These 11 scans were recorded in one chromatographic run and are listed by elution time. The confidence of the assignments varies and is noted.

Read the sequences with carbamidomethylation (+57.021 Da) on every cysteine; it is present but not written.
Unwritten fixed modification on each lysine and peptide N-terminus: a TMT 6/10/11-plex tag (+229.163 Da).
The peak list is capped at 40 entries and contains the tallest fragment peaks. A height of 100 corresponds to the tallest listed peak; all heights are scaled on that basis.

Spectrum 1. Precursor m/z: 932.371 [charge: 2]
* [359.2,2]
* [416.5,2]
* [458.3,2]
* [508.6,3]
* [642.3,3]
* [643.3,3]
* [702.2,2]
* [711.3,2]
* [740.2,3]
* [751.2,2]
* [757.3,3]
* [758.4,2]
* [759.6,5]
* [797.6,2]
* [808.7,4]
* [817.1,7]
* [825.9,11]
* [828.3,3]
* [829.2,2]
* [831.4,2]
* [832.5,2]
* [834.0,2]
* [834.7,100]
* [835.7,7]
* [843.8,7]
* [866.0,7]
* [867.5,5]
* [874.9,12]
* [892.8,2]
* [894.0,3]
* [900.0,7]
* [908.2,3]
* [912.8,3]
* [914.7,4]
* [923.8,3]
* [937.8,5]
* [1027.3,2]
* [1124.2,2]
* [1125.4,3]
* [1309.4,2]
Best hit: EVS(+79.97)DS(+79.97)EAGGGPQGER
Confidence in the match: probable
Not ruled out: n/a
Modifications: phosphorylation on S3 and phosphorylation on S5; Explained intensity: 7%
Assigned peaks: 458.3 b2; 642.3 b4-H3PO4; 643.3 y6; 757.3 y8; 758.4 y8 13C; 828.3 y9; 1124.2 y11

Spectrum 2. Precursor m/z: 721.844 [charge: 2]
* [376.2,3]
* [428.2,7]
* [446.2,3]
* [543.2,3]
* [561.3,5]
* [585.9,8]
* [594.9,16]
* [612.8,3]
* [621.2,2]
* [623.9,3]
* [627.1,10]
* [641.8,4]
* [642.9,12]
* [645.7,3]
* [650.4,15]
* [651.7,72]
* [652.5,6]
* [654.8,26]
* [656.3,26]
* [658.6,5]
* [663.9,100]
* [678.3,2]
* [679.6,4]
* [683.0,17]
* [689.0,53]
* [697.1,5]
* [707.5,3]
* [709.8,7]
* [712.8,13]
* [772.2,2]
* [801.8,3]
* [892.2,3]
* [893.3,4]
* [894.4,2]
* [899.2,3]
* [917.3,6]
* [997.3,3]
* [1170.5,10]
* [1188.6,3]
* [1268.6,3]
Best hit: AAS(+79.97)LTEDRDR
Confidence in the match: likely
Not ruled out: AASLT(+79.97)EDRDR (unlikely)
Same sequence; the site is what is uncertain.
Assigned peaks, taking the likeliest candidate: 428.2 y3-H2O; 446.2 y3; 543.2 y4-H2O; 561.3 y4; 585.9 b9-H3PO4^2+; 712.8 precursor-H2O^2+; 997.3 b7; 1170.5 b9-H3PO4; 1268.6 b9

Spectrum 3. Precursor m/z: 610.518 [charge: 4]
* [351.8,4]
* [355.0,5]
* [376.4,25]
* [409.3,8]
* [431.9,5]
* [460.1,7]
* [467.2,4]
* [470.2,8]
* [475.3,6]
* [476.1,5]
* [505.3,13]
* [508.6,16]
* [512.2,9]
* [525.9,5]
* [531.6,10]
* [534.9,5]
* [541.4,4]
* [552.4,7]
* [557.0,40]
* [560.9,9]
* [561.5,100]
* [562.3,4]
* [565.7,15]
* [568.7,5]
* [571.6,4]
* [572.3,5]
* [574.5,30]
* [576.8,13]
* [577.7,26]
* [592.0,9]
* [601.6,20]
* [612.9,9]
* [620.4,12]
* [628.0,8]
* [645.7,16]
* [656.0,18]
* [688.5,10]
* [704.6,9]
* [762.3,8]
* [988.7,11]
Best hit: KDDS(+79.97)HSAEDS(+79.97)EDEK
Confidence in the match: likely
Not ruled out: KDDSHS(+79.97)AEDS(+79.97)EDEK (unlikely)
Same sequence; the site is what is uncertain.
Assigned peaks, taking the likeliest candidate: 351.8 b2^2+; 376.4 y1; 409.3 b3^2+; 467.2 y6-H3PO4^2+; 505.3 y2; 512.2 b5-H3PO4^2+; 531.6 y7-H3PO4^2+ or b10-H3PO4^3+; 561.5 b5^2+; 620.4 y3; 645.7 b12^3+; 656.0 b8-H3PO4^2+; 704.6 b8^2+; 762.3 b9^2+

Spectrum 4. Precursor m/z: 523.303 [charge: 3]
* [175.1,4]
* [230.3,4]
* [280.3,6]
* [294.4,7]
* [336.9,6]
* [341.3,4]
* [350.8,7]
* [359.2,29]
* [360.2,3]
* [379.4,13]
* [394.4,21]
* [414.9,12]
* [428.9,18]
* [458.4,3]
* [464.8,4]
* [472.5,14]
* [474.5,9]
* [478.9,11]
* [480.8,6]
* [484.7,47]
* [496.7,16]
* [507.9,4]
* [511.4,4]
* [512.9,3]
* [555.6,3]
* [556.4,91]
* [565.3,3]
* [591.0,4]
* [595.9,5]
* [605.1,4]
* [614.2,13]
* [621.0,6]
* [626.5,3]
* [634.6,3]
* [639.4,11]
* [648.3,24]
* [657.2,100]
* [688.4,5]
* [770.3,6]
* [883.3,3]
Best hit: KLGVSVS(+79.97)PSR
Confidence in the match: confident
Not ruled out: n/a
Modifications: phosphorylation on S7; Explained intensity: 43%
Assigned peaks: 175.1 y1; 294.4 b1^2+; 350.8 b2^2+; 359.2 y3; 360.2 y3 13C; 379.4 b3^2+; 428.9 b4^2+; 472.5 b5^2+; 556.4 b7-H3PO4^2+; 605.1 b8-H3PO4^2+; 614.2 y6-H3PO4; 648.3 b9-H3PO4^2+; 770.3 y8-H3PO4

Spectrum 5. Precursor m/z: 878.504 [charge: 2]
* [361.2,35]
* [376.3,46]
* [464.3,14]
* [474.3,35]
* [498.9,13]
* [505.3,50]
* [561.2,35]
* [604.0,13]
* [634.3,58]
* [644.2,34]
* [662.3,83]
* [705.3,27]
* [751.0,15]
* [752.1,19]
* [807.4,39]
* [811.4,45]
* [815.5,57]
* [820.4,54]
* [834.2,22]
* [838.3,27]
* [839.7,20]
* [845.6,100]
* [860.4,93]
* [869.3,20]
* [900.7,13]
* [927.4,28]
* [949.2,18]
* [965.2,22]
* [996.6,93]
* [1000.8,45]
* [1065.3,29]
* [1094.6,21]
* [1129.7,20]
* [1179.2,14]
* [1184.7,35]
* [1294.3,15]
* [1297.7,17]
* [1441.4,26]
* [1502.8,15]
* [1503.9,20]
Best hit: MISTPS(+79.97)PKK
Confidence in the match: confident
Not ruled out: n/a
Modifications: phosphorylation on S6; Explained intensity: 31%
Assigned peaks: 361.2 b1; 376.3 y1; 474.3 b2; 498.9 y5-H3PO4^2+; 561.2 b3; 662.3 b4; 869.3 precursor-H2O^2+; 996.6 y5-H3PO4; 1094.6 y5; 1184.7 y7-H3PO4; 1297.7 y8-H3PO4

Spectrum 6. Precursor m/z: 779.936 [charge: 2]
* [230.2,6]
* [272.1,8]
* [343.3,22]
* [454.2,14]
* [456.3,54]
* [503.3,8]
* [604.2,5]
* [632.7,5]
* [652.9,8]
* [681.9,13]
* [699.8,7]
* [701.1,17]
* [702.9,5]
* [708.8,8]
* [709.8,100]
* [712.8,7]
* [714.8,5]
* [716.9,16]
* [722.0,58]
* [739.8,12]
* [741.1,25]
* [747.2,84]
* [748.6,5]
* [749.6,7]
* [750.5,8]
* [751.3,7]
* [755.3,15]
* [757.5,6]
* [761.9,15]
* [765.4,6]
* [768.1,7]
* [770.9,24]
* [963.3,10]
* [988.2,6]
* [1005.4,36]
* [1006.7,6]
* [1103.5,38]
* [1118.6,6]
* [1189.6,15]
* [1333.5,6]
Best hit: LLPPVGTGRS(+79.97)PR
Confidence in the match: likely
Not ruled out: LLPPVGT(+79.97)GRSPR (unlikely)
Same sequence; the site is what is uncertain.
Assigned peaks, taking the likeliest candidate: 272.1 y2; 343.3 b1; 456.3 b2; 503.3 y10-H3PO4^2+; 749.6 b5; 770.9 precursor-H2O^2+; 1005.4 y10-H3PO4; 1006.7 y9; 1103.5 y10; 1118.6 y11-H3PO4; 1189.6 b10-H3PO4

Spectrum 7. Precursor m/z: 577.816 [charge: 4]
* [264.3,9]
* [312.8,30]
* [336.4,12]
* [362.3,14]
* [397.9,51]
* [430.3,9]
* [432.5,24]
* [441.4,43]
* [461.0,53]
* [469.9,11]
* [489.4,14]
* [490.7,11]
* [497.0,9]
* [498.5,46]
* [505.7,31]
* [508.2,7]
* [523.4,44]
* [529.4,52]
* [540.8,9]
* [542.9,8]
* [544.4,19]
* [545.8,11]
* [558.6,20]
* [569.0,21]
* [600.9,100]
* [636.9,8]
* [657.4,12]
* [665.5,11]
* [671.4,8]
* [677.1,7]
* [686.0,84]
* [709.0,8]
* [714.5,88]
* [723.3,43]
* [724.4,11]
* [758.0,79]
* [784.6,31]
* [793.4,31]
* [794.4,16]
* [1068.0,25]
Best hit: LSPPVASGGIPHQS(+79.97)PPTK
Confidence in the match: probable
Not ruled out: n/a
Modifications: phosphorylation on S14; Explained intensity: 69%
Assigned peaks: 264.3 b3^2+; 312.8 b4^2+; 336.4 y4^2+; 362.3 b5^2+; 430.3 b2; 441.4 b7^2+; 469.9 b8^2+; 489.4 b9-H2O^2+; 498.5 b9^2+; 505.7 y12^3+; 529.4 y13^3+; 545.8 b10-H2O^2+; 600.9 y8^2+; 636.9 y10-H3PO4^2+; 657.4 y9^2+; 665.5 y11-H3PO4^2+; 671.4 y4; 677.1 y10-H2O^2+; 686.0 y10^2+; 709.0 y12-H3PO4^2+; 714.5 y11^2+; 723.3 b5; 724.4 b5 13C; 758.0 y12^2+; 793.4 y13^2+

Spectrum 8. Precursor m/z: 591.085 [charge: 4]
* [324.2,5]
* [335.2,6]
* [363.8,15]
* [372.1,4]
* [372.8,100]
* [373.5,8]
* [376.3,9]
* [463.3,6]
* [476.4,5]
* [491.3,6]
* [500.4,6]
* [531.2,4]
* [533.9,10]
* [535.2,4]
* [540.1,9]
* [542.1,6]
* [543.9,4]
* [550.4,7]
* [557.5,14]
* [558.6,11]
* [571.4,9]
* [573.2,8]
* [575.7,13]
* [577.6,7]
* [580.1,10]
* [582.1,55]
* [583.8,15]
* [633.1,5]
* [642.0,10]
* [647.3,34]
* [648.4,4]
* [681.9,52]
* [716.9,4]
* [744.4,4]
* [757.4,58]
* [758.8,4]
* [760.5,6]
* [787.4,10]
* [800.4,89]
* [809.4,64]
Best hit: LAS(+79.97)PMKPVPGTPPSSK
Confidence in the match: probable
Not ruled out: n/a
Modifications: phosphorylation on S3; Explained intensity: 58%
Assigned peaks: 324.2 y4^2+; 372.8 y5^2+; 376.3 y1; 463.3 y2; 500.4 y8^2+; 550.4 y3; 583.8 b6^2+ or b7-H3PO4^2+; 633.1 b8-H3PO4^2+; 647.3 y4; 648.4 y4 13C; 681.9 b8^2+; 744.4 y5; 758.8 b10^2+; 760.5 b11-H3PO4^2+; 800.4 b11-H2O^2+; 809.4 b5 or b11^2+

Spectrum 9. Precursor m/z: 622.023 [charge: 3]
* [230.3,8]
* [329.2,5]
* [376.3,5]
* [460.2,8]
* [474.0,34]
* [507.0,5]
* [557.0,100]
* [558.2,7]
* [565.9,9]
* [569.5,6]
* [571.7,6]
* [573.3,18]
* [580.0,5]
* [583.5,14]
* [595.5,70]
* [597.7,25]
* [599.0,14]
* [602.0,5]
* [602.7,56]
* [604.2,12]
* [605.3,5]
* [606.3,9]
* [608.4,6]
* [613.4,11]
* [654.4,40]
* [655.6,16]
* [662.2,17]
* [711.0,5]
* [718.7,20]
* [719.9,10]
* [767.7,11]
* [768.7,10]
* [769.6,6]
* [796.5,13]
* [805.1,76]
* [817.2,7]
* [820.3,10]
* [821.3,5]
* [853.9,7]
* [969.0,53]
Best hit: VMEKPS(+79.97)PLLVGR
Confidence in the match: confident
Not ruled out: n/a
Modifications: phosphorylation on S6; Explained intensity: 36%
Assigned peaks: 329.2 b1; 460.2 b2; 474.0 b4^2+; 557.0 b6-H3PO4^2+; 606.3 b6^2+; 654.4 y6 or b7^2+; 662.2 b8-H3PO4^2+; 711.0 b8^2+; 718.7 b9-H3PO4^2+; 796.5 b11-H3PO4^2+; 817.2 b10^2+; 820.3 y8-H3PO4

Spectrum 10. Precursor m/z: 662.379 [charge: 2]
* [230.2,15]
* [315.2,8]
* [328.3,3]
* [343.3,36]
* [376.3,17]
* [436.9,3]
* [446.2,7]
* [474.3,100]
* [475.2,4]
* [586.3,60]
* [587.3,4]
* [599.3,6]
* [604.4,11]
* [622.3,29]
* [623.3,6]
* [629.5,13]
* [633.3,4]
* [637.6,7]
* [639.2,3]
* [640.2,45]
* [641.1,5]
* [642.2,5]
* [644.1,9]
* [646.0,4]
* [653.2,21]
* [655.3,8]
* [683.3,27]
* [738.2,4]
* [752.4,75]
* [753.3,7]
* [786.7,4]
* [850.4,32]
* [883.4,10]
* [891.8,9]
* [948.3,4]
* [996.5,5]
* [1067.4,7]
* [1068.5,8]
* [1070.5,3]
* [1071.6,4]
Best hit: LMPS(+79.97)PLK
Confidence in the match: confident
Not ruled out: n/a
Modifications: phosphorylation on S4; Explained intensity: 70%
Assigned peaks: 315.2 a1; 328.3 y4-H3PO4^2+; 343.3 b1; 376.3 y1; 446.2 a2; 474.3 b2; 475.2 b2 13C; 586.3 y3; 587.3 y3 13C; 640.2 b4-H3PO4; 641.1 b4-H3PO4 13C; 653.2 precursor-H2O^2+; 655.3 y4-H3PO4; 738.2 b4; 752.4 y5-H3PO4; 850.4 y5; 883.4 y6-H3PO4; 948.3 b6

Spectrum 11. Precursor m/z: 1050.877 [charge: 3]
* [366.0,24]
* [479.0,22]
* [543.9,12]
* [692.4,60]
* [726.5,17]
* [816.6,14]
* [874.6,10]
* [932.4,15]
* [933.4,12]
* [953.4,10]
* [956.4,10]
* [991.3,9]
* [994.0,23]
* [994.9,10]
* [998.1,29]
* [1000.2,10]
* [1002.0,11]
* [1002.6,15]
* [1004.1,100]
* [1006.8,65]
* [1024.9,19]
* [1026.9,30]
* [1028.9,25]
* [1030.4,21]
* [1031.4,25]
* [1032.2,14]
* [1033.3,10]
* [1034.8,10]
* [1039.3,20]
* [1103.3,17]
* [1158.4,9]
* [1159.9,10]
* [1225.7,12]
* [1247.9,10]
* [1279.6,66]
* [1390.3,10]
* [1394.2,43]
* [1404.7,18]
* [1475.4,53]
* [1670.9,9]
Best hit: NMTVEQLLTGSPTS(+79.97)PTVEPEKPTR
Confidence in the match: likely
Not ruled out: NMTVEQLLTGS(+79.97)PTSPTVEPEKPTR (unlikely)
Same sequence; the site is what is uncertain.
Assigned peaks, taking the likeliest candidate: 366.0 y4^2+; 479.0 y6^2+; 692.4 y10^2+; 726.5 y11-H3PO4^2+; 874.6 y13^2+; 932.4 b6; 956.4 y6; 1158.4 b8; 1404.7 y23^2+; 1670.9 b14-H3PO4

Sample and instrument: The sample comes from Homo sapiens. The study examines how short (3 h) amino acid withdrawal remodels the phosphoproteome of cytosolic and nuclear fractions of HEK293T cells. Fractionated samples from fed and starved cells were combined by TMT labelling, enriched for phosphopeptides and split into high-pH fractions. Sample conditions: strain: HEK293T; material: cells; extract: phosphopeptide enrichment (Fe-NTA); fraction: 1. Proteins were subjected to digestion with trypsin. Precursors were fragmented using CID; instrument: Orbitrap Fusion Lumos. Fragment m/z values are accurate only to about 0.5.